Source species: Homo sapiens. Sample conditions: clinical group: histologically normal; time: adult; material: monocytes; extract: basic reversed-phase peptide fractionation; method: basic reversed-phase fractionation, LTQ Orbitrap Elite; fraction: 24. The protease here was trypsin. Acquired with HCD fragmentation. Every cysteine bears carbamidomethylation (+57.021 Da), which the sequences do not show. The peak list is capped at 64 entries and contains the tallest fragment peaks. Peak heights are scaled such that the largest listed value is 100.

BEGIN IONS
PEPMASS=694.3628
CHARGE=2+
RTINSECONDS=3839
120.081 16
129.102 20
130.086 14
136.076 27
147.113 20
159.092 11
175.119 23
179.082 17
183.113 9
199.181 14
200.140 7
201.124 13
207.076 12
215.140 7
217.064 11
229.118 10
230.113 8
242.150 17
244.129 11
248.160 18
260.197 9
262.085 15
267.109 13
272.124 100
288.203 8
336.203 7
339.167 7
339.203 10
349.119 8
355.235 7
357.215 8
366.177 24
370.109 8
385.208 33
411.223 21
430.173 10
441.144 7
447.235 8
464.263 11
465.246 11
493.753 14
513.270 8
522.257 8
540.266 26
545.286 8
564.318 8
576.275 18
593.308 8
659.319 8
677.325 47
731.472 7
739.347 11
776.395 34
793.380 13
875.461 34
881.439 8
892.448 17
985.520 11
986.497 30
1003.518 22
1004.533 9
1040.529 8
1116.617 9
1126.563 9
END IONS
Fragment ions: 272.12 is b2, 677.33 is y5, 776.40 is y6, 875.46 is y7, 385.21 is b3, 986.50 is y8-NH3, 136.08 is Imm-Y, 540.27 is y4, 366.18 is internal VHE, 1003.52 is y8, 411.22 is y3, 147.11 is y1, 129.10 is y1-H2O, 248.16 is y2, 242.15 is internal IQ, 493.75 is y8-NH3 2+, 130.09 is y1-NH3, 267.11 is internal HE, 464.26 is internal QVVH, 244.13 is a2, 465.25 is internal VVHE, 430.17 is internal HEY, 522.26 is y4-H2O, 659.32 is y5-H2O, 513.27 is b4, 357.22 is a3, 336.20 is internal VVH, 339.17 is y5 2+, 355.24 is internal LIQ
Proposed peptide: (carb)-DLIQVVHEYTK
Assignment confidence: 0.99
Next best: none
Modified residues: carbamylation on the N-terminus | Calculated monoisotopic mass: 1386.7143 Da | Mass error: -2.4 ppm | Intensity explained: 62% | Bond coverage: 9 of 10 | From protein: Transport and Golgi organization protein 1 homolog (MIA3, Q5JRA6) | Location: 100-110 | Organism: Homo sapiens | Observed mass: 1386.711 Da